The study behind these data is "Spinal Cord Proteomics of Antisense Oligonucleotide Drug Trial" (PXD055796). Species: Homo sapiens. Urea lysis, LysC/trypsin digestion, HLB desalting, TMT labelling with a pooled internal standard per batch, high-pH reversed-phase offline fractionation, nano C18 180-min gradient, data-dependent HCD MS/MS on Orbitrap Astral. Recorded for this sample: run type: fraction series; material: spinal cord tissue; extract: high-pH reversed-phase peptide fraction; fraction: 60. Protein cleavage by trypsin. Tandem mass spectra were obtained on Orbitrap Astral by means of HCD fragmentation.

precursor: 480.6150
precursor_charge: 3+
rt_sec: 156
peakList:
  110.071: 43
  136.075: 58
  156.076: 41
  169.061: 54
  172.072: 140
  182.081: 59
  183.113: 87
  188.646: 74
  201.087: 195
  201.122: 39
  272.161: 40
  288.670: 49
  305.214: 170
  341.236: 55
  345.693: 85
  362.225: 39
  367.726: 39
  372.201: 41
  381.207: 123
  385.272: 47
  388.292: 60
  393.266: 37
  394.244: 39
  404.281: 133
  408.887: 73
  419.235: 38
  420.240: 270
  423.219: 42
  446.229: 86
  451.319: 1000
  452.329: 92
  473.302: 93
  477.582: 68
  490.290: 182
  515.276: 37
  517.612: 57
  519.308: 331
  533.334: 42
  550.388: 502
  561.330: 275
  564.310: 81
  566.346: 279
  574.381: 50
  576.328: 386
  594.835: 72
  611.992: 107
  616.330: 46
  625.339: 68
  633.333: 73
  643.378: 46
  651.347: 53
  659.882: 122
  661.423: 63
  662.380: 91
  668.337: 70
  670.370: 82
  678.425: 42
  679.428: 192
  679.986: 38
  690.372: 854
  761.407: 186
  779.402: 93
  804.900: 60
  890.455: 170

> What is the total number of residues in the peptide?
Number of residues: 8.

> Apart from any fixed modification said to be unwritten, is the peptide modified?
Yes, it has a TMTpro tag on the N-terminus and a TMTpro tag on K8.

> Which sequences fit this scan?
1. [+304.2071]-DVGNAEVK[+304.2071], 99%

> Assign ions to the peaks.
* 451.319 = y(1)
* 550.388 = y(2)
* 679.428 = y(3)
* 420.240 = b(1)
* 519.308 = b(2)
* 576.328 = b(3)
* 690.372 = b(4)
* 761.407 = b(5)
* 890.455 = b(6)
* 661.423 = y(3)-18
* 662.380 = a(4)
* 172.072 = internal GN
* 201.087 = internal AE
* 305.214 = cleaved tag

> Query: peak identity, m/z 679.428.
m/z 679.428 is y(3): the last 3 residues (EVK), charge 1+.

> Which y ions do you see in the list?
y1, y2 and y3.

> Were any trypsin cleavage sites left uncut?
No, none.